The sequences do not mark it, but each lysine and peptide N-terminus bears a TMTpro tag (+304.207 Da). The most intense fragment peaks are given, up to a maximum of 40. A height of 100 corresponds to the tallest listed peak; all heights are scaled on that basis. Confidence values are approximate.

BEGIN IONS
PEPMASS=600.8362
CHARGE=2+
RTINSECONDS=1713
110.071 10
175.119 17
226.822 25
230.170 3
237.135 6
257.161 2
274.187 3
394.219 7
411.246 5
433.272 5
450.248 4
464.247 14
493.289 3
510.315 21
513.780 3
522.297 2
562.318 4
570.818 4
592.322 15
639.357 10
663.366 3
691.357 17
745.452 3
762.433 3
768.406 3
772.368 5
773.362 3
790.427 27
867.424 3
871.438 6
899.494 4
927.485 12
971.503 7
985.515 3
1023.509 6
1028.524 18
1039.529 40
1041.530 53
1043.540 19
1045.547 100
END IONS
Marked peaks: y1 +R (175.119); y2 +V (274.187); y3 +H (411.246); y4 +V (510.315); y5 +E (639.357); y6 +E (768.406); b1 +Q (433.272); b2 +E (562.318); b3 +E (691.357); b4 +V (790.427); b5 +H (927.485); b5++ (464.247); b6++ +V (513.780); y2-NH3 (257.161); y3-NH3 (394.219); y4-NH3 (493.289); a3 (663.366); a4 (762.433); a5 (899.494); p-NH3++ (592.322); imm(H) (110.071)
Call: QEEVHVR
Probability: 99%
Modifications: only the fixed ones
Molecular formula: C45[13C]7H86N14[15N]2O16
Intensity explained: 38%
Cleavages seen: 6 of 6
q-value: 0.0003
Neutral mass: 1199.658 Da

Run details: Protease: trypsin. MS instrument: Orbitrap Fusion Lumos.